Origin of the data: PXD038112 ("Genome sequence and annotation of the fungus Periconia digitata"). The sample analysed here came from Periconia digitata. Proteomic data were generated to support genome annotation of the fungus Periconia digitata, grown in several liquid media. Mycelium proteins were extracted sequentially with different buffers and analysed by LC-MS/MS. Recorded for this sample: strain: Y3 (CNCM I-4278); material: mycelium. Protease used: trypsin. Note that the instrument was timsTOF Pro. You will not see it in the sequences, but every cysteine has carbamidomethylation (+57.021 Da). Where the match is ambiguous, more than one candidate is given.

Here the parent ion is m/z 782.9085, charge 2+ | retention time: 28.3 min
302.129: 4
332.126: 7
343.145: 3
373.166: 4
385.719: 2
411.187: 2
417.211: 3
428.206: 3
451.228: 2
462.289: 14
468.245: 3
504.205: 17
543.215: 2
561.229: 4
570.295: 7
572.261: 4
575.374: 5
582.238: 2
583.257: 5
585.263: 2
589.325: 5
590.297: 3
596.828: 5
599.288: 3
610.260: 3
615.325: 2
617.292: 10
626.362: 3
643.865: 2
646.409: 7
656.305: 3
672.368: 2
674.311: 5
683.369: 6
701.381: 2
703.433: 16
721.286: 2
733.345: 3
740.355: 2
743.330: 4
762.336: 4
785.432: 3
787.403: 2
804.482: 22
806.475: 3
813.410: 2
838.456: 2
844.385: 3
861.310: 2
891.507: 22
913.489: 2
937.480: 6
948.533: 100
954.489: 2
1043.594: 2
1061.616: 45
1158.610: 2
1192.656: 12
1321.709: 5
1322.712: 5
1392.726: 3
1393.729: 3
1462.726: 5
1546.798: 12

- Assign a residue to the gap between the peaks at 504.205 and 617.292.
  Subtraction gives 113.087, which matches the residue mass of leucine or isoleucine (L/I) (113.084).

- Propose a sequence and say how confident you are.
  ATAEMLGSTGAITITK
Reliability: confident, 99%

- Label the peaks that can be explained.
  332.126 = AEM internal, 373.166 = b4, 462.289 = y4, 504.205 = b5, 575.374 = y5, 596.828 = y12(2+), 599.288 = b6-H2O, 617.292 = b6, 646.409 = y6, 656.305 = b7-H2O, 674.311 = b7, 703.433 = y7, 743.330 = b8-H2O, 804.482 = y8, 844.385 = b9-H2O, 891.507 = y9, 948.533 = y10, 1043.594 = y11-H2O, 1061.616 = y11, 1192.656 = y12, 1321.709 = y13, 1322.712 = y13+i, 1392.726 = y14, 1393.729 = y14+i

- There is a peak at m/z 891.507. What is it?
  What appears at m/z 891.507 is y9, namely the last 9 residues (STGAITITK), charge 1+.

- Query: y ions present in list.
  y4, y5, y6, y7, y8, y9, y10, y11, y12, y13 and y14.